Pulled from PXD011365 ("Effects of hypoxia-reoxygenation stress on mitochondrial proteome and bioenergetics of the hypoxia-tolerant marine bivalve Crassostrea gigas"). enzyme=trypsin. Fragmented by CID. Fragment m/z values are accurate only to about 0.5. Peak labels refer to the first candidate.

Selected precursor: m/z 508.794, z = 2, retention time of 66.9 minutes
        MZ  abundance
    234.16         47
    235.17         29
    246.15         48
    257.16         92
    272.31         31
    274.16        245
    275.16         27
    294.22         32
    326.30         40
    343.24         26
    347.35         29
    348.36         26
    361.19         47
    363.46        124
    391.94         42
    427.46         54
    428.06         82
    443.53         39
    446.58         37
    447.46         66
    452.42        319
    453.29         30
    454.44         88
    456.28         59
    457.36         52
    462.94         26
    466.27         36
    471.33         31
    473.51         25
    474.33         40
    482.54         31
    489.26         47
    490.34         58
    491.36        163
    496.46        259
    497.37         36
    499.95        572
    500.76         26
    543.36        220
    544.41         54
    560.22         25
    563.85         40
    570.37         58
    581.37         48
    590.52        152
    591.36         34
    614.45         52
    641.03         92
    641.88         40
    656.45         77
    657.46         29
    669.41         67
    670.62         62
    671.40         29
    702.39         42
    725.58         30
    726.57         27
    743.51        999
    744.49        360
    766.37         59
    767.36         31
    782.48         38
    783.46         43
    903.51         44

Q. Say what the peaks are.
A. 234.16 [y2 +SK] | 347.35 [y3 +I] | 543.36 [y5 +PV] | 656.45 [y6 +L] | 743.51 [y7 +S] | 903.51 [y8 +C(+57.02)] | 452.42 [y8++] | 274.16 [b2 +LC(+57.02)] | 361.19 [b3 +S] | 474.33 [b4 +L] | 783.46 [b7 +PVI] | 725.58 [y7-H2O] | 363.46 [y7-H2O++] | 257.16 [b2-NH3] | 343.24 [b3-H2O] | 456.28 [b4-H2O] | 246.15 [a2] | 499.95 [p-H2O++] | 544.41 [y5 M+1] | 657.46 [y6 M+1] | 744.49 [y7 M+1]

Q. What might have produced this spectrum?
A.
#1 LC(+57.02)SLPVISK	0.99